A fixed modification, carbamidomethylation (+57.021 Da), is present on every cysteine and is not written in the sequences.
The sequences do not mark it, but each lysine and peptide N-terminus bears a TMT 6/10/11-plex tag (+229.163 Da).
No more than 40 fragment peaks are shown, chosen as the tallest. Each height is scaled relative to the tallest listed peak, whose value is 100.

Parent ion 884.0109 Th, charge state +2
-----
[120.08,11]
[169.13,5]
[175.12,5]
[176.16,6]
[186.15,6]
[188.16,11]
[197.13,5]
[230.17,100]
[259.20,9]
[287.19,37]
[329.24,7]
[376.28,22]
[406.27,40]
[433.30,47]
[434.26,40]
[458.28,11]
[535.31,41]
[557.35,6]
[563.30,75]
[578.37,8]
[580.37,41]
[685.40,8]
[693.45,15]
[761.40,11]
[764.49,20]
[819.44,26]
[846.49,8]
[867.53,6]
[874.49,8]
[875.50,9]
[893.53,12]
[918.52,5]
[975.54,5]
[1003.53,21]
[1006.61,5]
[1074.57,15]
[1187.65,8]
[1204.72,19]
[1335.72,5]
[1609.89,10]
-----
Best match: GFEPTLEALFGK
Assignment confidence: 99%
Lower-ranked matches: none in contention
Mods: only the fixed ones
Molecular formula: C78[13C]8H133N15[15N]2O22
Theoretical neutral mass: 1766.0020 Da
Precursor mass error: +3.0 ppm
Intensity explained: 83%
Bonds covered: 10 of 11
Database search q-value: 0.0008
From protein: Apolipoprotein B-100 (Apob, E9Q414)
Neutral mass: 1766.007 Da
Order not shown by the fragments: P4-T5
Peak annotations:
y1: 376.28
y2: 433.30
y3: 580.37
y4: 693.45
y5: 764.49
y6: 893.53
y7: 1006.61
y9: 1204.72
b1: 287.19
b2: 434.26
b3: 563.30
b5: 761.40
b6: 874.49
b7: 1003.53
b8: 1074.57
b9: 1187.65
a1: 259.20
a2: 406.27
a3: 535.31
a6: 846.49
a7: 975.54
prec-NH3++: 875.50
imm(F): 120.08
tag ion: 230.17
Likely interfering peptide: VEVFDVPGPVLDLKPVVTNR (3+), giving y1 175.12, b2 458.28, b3 557.35, y6 685.40, b5 819.44, b6 918.52

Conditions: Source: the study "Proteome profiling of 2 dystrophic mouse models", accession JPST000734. The biological source of the sample is Mus musculus. Sample details: strain: C57BL/6 background; material: tibialis anterior muscle; health: mixed: healthy and Duchenne muscular dystrophy models; time: 16 weeks of age; multiplexed genotypes: wild type, mdx, mdx52 (3 mice each); fraction: IEF fraction 50. The peptides come from proteins digested with trypsin. Spectra from Q Exactive, fragmentation method HCD.